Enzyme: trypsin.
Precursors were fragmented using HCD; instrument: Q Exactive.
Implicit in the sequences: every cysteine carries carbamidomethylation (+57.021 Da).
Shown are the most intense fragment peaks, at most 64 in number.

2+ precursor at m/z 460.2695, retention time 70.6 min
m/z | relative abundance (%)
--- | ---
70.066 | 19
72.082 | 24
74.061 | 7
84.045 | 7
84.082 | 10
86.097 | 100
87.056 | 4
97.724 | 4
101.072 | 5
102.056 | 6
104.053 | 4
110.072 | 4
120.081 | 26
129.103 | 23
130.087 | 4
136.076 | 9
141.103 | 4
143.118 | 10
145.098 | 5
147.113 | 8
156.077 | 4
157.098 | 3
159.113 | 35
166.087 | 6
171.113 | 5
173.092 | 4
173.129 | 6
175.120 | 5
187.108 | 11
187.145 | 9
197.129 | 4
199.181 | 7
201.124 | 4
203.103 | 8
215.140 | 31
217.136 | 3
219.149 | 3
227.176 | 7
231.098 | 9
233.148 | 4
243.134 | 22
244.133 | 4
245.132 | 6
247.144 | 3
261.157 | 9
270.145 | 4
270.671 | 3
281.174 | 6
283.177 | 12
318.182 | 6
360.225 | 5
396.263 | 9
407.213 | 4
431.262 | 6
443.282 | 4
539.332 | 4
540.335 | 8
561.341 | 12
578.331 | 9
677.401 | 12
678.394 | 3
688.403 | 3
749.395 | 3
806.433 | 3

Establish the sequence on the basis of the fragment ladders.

Given a precursor m/z of 460.2695 and a charge of 2+, the neutral mass equals 918.524 Da.

y series (read from the C-terminus; start 19.018, water plus a proton):
y1 147.113: +128.095 = K
y2 261.157: +114.044 = N
y3 360.225: +99.068 = V
y4 431.262: +71.037 = A
y5 578.331: +147.069 = F
y6 677.401: +99.070 = V
Going from the last y ion to the whole peptide (MH+): 242.13 = tentatively E + L/I, or K + N, order unknown

Reading, N- to C-terminus: [242.13]VFAVNK (unresolved stretches are given as masses).

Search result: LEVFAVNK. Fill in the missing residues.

The gap of 242.13 is LE, calculated 242.127.
The peptide's calculated mass is 918.517 Da.

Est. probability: 0.99
Peak annotations: 147.113 (y1 +K); 261.157 (y2 +N); 360.225 (y3 +V); 431.262 (y4 +A); 578.331 (y5 +F); 677.401 (y6 +V); 243.134 (b2 +LE); 129.103 (y1-H2O); 130.087 (y1-NH3); 244.133 (y2-NH3); 215.140 (a2); 143.118 (AV-CO internal); 171.113 (AV internal); 219.149 (VF-CO internal); 247.144 (VF internal); 318.182 (VFA internal); 72.082 (imm V); 84.045 (imm E-H2O); 84.082 (imm K-NH3); 86.097 (imm L/I); 87.056 (imm N); 102.056 (imm E); 120.081 (imm F)